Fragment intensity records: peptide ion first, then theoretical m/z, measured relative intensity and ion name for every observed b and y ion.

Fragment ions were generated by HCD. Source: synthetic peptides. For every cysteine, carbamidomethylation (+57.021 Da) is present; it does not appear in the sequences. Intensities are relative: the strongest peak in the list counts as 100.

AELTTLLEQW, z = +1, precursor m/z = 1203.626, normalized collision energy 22
(205.097 2) = y1
(314.171 2) = b3
(333.156 11) = y2
(415.219 4) = b4
(462.198 6) = y3
(516.266 11) = b5
(575.282 22) = y4
(629.350 80) = b6
(688.366 20) = y5
(742.435 89) = b7
(789.414 15) = y6
(871.477 100) = b8
(890.462 9) = y7
(999.536 90) = b9
(1003.546 8) = y8

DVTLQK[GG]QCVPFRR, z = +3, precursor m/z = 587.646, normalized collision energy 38
(175.119 41) = y1
(215.103 35) = b2
(288.174 3) = y4 2+
(316.150 16) = b3
(417.724 7) = y6 2+
(481.753 10) = y7 2+
(575.341 10) = y4
(602.822 32) = y8 2+
(666.851 65) = y9 2+
(723.393 51) = y10 2+
(773.917 100) = y11 2+
(834.440 5) = y6
(962.499 4) = y7
(1204.637 2) = y8

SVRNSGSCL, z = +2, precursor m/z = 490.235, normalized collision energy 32
(132.102 28) = y1
(187.108 4) = b2
(292.133 41) = y2
(301.156 5) = b6 2+
(343.209 10) = b3
(344.672 9) = b7 2+
(424.688 3) = b8 2+
(457.252 9) = b4
(544.284 14) = b5
(601.305 44) = b6
(688.337 100) = b7
(793.362 20) = y7
(848.368 46) = b8

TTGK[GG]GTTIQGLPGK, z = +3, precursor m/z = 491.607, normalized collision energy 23
(147.113 3) = y1
(203.103 36) = b2
(204.134 4) = y2
(300.179 20) = y6 2+
(301.187 63) = y3
(356.721 17) = y7 2+
(381.193 6) = b7 2+
(407.245 4) = y8 2+
(414.271 6) = y4
(437.735 12) = b8 2+
(457.769 2) = y9 2+
(471.293 70) = y5
(486.280 10) = y10 2+
(501.764 9) = b9 2+
(502.262 11) = b4
(530.275 5) = b10 2+
(559.283 6) = b5
(586.817 3) = b11 2+
(599.351 100) = y6
(607.349 8) = y11 2+
(635.859 98) = y12 2+
(660.331 7) = b6
(686.383 15) = y13 2+
(712.435 14) = y7
(761.379 37) = b7
(813.483 5) = y8
(874.463 15) = b8
(914.531 1) = y9
(971.552 14) = y10
(1059.543 2) = b10

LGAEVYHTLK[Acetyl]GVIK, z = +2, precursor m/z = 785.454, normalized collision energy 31
(147.113 73) = y1
(171.113 16) = b2
(242.150 34) = b3
(260.197 40) = y2
(371.193 65) = b4
(416.287 18) = y4
(470.261 9) = b5
(586.392 19) = y5
(606.325 9) = b11 2+
(700.401 13) = y12 2+
(728.912 14) = y13 2+
(770.383 31) = b7
(800.524 62) = y7
(937.583 92) = y8
(1100.646 100) = y9
(1154.620 11) = b10
(1211.642 31) = b11
(1310.710 46) = b12

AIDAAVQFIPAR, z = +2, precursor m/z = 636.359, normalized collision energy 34
(175.119 17) = y1
(185.128 33) = b2
(246.156 3) = y2
(300.155 65) = b3
(343.209 100) = y3
(366.214 1) = y6 2+
(371.193 29) = b4
(442.230 23) = b5
(456.293 28) = y4
(541.298 6) = b6
(603.361 49) = y5
(669.357 2) = b7
(731.420 78) = y6
(816.425 2) = b8
(830.488 61) = y7
(901.525 38) = y8
(972.562 20) = y9
(1087.589 53) = y10

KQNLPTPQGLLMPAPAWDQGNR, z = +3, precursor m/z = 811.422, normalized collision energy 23
(175.119 2) = y1
(472.223 28) = y8 2+
(474.242 3) = y4
(482.764 2) = b9 2+
(484.288 12) = b4
(507.741 2) = y9 2+
(539.306 13) = b10 2+
(556.268 54) = y10 2+
(589.269 2) = y5
(595.848 28) = b11 2+
(621.788 17) = y11 2+
(661.368 28) = b12 2+
(678.330 1) = y12 2+
(682.388 3) = b6
(709.895 4) = b13 2+
(745.413 6) = b14 2+
(775.348 4) = y6
(846.385 2) = y7
(875.938 3) = y16 2+
(907.500 2) = b8
(922.498 1) = b17 2+
(943.438 31) = y8
(964.521 4) = b9
(974.989 4) = y18 2+
(1014.475 5) = y9
(1044.041 1) = b19 2+
(1077.605 9) = b10
(1111.528 100) = y10
(1190.689 16) = b11
(1242.568 13) = y11
(1321.730 29) = b12
(1355.652 4) = y12
(1489.820 5) = b14
(1525.758 1) = y14

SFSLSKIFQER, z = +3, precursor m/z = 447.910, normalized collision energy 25
(175.119 4) = y1
(235.108 13) = b2
(304.162 1) = y2
(322.140 2) = b3
(410.737 4) = y6 2+
(432.220 4) = y3
(454.253 16) = y7 2+
(510.795 10) = y8 2+
(554.311 100) = y9 2+
(579.289 16) = y4
(627.846 5) = y10 2+
(692.373 11) = y5
(820.468 2) = y6
(907.500 7) = y7

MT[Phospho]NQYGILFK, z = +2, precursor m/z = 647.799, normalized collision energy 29
(147.113 61) = y1
(294.181 75) = y2
(313.062 11) = b2
(407.265 71) = y3
(520.349 15) = y4
(577.371 78) = y5
(740.434 100) = y6
(868.493 37) = y7
(982.536 52) = y8

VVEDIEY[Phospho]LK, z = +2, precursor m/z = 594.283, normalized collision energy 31
(147.113 19) = y1
(199.144 76) = b2
(260.197 11) = y2
(328.187 6) = b3
(373.180 4) = y5 2+
(443.214 8) = b4
(503.227 34) = y3
(544.749 4) = y8 2+
(632.269 40) = y4
(745.353 43) = y5
(860.380 58) = y6
(989.423 100) = y7
(1088.491 25) = y8

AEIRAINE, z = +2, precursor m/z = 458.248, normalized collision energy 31
(148.060 77) = y1
(201.087 73) = b2
(262.103 33) = y2
(470.272 47) = b4
(541.309 59) = b5
(602.326 31) = y5
(654.393 89) = b6
(715.410 100) = y6
(768.436 71) = b7
(844.452 14) = y7

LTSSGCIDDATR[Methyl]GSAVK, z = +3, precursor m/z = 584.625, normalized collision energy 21
(215.139 19) = b2
(517.267 1) = y10 2+
(573.809 2) = y11 2+
(653.825 3) = y12 2+
(682.335 11) = y13 2+
(725.851 12) = y14 2+
(769.367 100) = y15 2+
(819.891 20) = y16 2+